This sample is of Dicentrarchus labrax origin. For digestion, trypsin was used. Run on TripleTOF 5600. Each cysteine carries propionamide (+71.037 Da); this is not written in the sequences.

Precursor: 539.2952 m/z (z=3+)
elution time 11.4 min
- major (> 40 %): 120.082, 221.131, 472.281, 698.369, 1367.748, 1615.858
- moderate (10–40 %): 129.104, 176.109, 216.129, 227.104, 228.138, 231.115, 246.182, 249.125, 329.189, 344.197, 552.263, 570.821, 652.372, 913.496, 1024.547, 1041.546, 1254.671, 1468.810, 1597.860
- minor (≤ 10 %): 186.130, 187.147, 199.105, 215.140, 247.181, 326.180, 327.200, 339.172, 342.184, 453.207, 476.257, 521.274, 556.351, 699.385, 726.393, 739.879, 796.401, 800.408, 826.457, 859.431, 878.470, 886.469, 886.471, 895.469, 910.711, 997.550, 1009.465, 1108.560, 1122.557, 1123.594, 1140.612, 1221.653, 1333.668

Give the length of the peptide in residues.
The peptide has 14 residues.

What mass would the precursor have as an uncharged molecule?
M = (m/z − 1.00728) × 3 = 1614.864 Da.

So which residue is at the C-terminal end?
Lysine [K].

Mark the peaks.
246.182 y2
472.281 y4
698.369 y6
826.457 y7
913.496 y8
1041.546 y9
521.274 y9(2+)
1140.612 y10
570.821 y10(2+)
1254.671 y11
1367.748 y12
1468.810 y13
249.125 b2
476.257 b4
129.104 y1-H2O
1024.547 y9-NH3
1123.594 y10-NH3
231.115 b2-H2O
344.197 b3-H2O
997.550 b9-H2O
726.393 b13-H2O(2+)
221.131 a2
1615.858 precursor
215.140 internal TL
227.104 internal PE
327.200 internal LNV
552.263 internal PEPEV
120.082 immonium F

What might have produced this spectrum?
FTLNVQSKPEPEVK
Assignment confidence: almost certain

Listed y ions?
y2, y4, y6, y7, y8, y9, y10, y11, y12 and y13.